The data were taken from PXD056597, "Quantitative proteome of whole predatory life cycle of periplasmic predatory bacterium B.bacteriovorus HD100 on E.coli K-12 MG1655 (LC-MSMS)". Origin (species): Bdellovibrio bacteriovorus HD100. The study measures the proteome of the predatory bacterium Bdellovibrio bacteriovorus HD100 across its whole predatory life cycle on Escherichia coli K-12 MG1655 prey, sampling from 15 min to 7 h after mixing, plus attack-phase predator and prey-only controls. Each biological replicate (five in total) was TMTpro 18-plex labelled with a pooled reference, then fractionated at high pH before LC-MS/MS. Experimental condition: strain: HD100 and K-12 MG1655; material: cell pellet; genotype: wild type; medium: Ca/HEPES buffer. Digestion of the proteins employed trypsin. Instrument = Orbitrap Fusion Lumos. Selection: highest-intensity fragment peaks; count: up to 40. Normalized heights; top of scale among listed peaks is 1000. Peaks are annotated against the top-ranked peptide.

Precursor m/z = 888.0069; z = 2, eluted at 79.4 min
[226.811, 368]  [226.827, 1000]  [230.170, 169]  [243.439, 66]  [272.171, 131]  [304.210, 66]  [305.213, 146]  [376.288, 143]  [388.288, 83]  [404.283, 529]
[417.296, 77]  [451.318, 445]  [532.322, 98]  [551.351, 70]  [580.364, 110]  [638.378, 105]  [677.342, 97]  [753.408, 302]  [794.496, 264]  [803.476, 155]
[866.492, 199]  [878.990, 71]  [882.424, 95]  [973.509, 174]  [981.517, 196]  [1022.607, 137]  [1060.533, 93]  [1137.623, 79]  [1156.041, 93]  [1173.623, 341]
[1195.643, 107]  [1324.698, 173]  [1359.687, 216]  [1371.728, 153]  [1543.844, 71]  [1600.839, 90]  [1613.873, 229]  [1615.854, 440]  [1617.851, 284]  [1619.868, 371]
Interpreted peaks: 451.318: y1, 580.364: y2, 794.496: y4, 1022.607: y6, 1137.623: y7, 1371.728: y9, 404.283: b1, 551.351: b2, 638.378: b3, 753.408: b4, 866.492: b5, 981.517: b6, 1195.643: b8, 1324.698: b9, 376.288: a1, 878.990: p-H2O^2+, 305.213: tag ion
Plausible peptides:
1) [TMTpro]-VFSDIDTLEK[TMTpro]: near certain
Elemental formula: C68[13C]14H133N13[15N]4O25
Precursor error: -1.0 ppm
Intensity explained: 40%
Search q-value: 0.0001
Protein's organism: Bdellovibrio bacteriovorus
Order taken from the database: T7-L8
Probably co-isolated: [TMTpro]-IADLSPTNEFIPR [z=2] - 272.171: y2, 532.322: y4, 973.509: y8, 1060.533: y9, 1173.623: y10, 1359.687: y12